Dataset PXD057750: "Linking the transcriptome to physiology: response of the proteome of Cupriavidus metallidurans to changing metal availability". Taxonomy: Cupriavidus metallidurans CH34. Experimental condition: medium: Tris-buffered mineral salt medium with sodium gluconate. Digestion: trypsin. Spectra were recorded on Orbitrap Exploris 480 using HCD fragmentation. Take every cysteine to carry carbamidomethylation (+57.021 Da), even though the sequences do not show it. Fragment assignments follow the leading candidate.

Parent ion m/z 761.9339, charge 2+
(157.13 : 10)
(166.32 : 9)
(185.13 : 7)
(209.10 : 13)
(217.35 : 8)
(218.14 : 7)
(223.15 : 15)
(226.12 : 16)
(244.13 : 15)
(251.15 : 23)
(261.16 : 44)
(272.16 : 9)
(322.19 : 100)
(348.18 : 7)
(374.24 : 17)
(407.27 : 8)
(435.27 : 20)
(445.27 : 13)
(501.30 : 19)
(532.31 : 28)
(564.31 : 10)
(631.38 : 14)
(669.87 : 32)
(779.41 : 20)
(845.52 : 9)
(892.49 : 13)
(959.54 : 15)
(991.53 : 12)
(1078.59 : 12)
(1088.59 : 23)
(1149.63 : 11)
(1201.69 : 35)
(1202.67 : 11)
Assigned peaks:
* 261.16 = y2
* 374.24 = y3
* 445.27 = y4
* 532.31 = y5
* 631.38 = y6
* 845.52 = y8
* 959.54 = y9
* 1088.59 = y10
* 1201.69 = y11
* 669.87 = y12^2
* 185.13 = b2
* 322.19 = b3
* 435.27 = b4
* 564.31 = b5
* 779.41 = b7
* 892.49 = b8
* 1078.59 = b10
* 1149.63 = b11
* 244.13 = y2-NH3
* 157.13 = a2
* 407.27 = a4
* 209.10 = int AH
* 223.15 = int HL-CO
* 251.15 = int HL
* 272.16 = int SAL
Plausible peptides:
- LAHLENTIVSALNK: 0.99
Modified residues: none | Elemental formula: C67H115N19O21 | Precursor error: +1.2 ppm | Matched intensity: 85% | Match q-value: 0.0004 | From protein: Histone-like DNA-binding protein (Rmet_4742, Q1LE22) | Location: 157-170 | Observed mass: 1521.853 Da | Cleavage: one end was not made by the enzyme